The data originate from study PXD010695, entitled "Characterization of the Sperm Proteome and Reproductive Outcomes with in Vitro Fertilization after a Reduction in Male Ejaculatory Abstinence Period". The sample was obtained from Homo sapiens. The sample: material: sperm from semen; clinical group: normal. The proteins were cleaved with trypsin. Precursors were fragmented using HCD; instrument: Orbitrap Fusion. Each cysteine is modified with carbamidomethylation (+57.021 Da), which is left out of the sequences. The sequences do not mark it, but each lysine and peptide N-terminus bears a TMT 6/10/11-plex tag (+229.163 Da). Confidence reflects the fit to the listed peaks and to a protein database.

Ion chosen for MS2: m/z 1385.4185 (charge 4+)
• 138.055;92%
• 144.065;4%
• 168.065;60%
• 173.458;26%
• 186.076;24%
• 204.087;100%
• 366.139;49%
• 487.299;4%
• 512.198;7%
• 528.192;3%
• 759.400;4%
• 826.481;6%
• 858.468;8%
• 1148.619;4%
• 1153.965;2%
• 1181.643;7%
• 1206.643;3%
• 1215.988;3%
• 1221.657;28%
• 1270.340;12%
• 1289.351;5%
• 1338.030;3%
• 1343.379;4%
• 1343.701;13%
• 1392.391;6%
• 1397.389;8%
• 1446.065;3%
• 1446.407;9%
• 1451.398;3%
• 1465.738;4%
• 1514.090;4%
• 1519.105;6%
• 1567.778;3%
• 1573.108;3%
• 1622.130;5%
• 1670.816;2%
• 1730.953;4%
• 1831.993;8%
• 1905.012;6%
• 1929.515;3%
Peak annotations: none
Call: no reliable match
Measured neutral mass: 5537.645 Da